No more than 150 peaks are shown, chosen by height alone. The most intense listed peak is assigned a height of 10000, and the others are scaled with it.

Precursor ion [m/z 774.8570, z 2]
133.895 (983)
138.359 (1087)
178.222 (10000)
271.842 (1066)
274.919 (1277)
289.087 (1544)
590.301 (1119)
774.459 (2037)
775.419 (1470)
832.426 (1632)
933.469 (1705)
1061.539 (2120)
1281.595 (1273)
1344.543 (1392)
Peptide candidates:
#1 [+42.0106]-MDAQQTK[+114.0429]TNEAR	0.90
Calculated mass: 1547.6998 Da; Precursor error: -0.2 ppm; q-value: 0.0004; From protein: Isoform 2 of NEDD8-activating enzyme E1 regulatory subunit (NAE1, Q13564-2); Position in protein: 1-12; Measured neutral mass: 1547.699 Da; Residues the ladder does not order: M1-D2, A3-Q4, K7-R12
Assignments: b2 at 289.087; y6 at 832.426; y7 at 933.469; y8 at 1061.539

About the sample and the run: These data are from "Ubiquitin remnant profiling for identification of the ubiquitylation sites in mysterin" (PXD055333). The sample was taken from Homo sapiens. Sample details: strain: HEK293T; material: cells; genotype: mysterin RZ finger mutant (H4509A) overexpression; extract: K-ε-GG ubiquitin remnant peptide enrichment. Digest: trypsin. Data were collected with HCD fragmentation on Orbitrap Fusion Lumos.